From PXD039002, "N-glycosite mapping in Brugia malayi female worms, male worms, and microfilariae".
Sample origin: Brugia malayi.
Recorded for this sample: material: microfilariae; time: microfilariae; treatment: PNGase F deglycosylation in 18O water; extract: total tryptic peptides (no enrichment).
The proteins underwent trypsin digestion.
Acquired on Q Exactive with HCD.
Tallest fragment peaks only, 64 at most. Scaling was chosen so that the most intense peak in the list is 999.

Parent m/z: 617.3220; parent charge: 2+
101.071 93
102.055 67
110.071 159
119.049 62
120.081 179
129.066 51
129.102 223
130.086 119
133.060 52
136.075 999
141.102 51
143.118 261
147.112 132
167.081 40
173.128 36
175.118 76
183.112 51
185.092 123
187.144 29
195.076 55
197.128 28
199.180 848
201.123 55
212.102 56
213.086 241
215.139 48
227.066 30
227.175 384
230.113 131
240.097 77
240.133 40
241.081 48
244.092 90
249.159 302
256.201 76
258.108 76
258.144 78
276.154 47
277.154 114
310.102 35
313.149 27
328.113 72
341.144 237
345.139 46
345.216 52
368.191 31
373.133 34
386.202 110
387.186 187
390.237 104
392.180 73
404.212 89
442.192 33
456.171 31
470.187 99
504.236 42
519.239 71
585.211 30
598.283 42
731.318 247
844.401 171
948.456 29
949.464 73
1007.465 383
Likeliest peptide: LLYLDPDQEK, 99%
Modifications: none | Calculated mass: 1232.6289 Da | Matched intensity: 77% | Protein's organism: Brugia malayi | Observed mass: 1232.629 Da | Order not fixed by the main ion series: D5-P6
Explained peaks: imm. Q 101.071, imm. E 102.055, y1-H2O 129.102, y1-NH3 130.086, imm. Y 136.075, y1 147.112, int(DP-CO) 185.092, a2 199.180, int(DP) 213.086, b2 227.175, int(QE-CO) 230.113, int(QE-H2O) 240.097, int(DQ) 244.092, int(LY-CO) 249.159, int(QE) 258.108, y2-H2O 258.144, y2 276.154, int(LY) 277.154, int(DPD) 328.113, int(PDQ) 341.144, int(DQE) 373.133, y3-H2O 386.202, y3-NH3 387.186, b3 390.237, int(YLD) 392.180, y3 404.212, int(DPDQ) 456.171, int(PDQE) 470.187, y8²⁺ 504.236, y4 519.239, y5-H2O 598.283, y6 731.318, y7 844.401, y8 1007.465